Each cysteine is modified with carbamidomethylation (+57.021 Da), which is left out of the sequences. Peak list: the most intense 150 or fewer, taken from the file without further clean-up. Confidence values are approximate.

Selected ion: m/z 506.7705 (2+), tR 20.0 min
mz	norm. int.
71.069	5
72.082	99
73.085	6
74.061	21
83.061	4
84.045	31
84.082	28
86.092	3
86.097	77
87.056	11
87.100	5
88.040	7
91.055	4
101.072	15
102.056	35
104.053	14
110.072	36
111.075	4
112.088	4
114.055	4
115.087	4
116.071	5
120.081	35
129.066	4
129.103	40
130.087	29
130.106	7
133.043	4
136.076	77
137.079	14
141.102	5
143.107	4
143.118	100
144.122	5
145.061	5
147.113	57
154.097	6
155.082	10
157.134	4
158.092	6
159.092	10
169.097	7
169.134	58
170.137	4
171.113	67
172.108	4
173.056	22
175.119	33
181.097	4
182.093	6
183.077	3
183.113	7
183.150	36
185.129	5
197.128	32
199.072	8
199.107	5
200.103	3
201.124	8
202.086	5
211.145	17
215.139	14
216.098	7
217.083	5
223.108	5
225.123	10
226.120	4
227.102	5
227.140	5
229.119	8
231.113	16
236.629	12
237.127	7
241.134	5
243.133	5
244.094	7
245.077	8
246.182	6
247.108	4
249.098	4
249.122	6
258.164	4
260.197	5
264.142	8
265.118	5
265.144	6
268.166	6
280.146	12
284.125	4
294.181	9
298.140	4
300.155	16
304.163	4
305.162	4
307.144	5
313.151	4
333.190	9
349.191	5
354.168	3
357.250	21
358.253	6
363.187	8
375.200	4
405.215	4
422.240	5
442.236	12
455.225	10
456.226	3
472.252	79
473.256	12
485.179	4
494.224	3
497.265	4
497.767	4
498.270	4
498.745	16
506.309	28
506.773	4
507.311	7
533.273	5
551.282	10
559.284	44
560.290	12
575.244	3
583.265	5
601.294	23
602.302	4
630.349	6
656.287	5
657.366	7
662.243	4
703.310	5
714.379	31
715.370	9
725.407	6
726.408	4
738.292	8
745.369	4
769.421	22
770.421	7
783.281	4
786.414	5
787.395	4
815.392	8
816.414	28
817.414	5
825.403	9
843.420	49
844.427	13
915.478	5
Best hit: PVADTGDPIK
Match probability: 0.85
Elemental formula: C44H73N11O16; Calculated monoisotopic mass: 1011.5237 Da; Bond coverage: 7 of 9; Neutral mass: 1011.526 Da; Residues the ladder does not order: T5-D7
Marked peaks: 72.08 [imm(V)] | 73.09 [imm(V) iso1] | 74.06 [imm(T)] | 84.08 [imm(K-NH3)] | 86.10 [imm(L/I)] | 87.10 [imm(L/I) iso1] | 88.04 [imm(D)] | 129.10 [y_1-H2O] | 130.09 [y_1-NH3] | 130.11 [y_1-H2O iso1] | 147.11 [y_1] | 169.13 [a_2] | 170.14 [a_2 iso1] | 197.13 [b_2] | 260.20 [y_2] | 268.17 [b_3] | 357.25 [y_3] | 358.25 [y_3 iso1] | 506.77 [prec^2] | 630.35 [y_6] | 656.29 [b_7] | 745.37 [y_7] | 816.41 [y_8] | 817.41 [y_8 iso1] | 915.48 [y_9]

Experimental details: Protein cleavage by trypsin. Tandem mass spectra were obtained by HCD.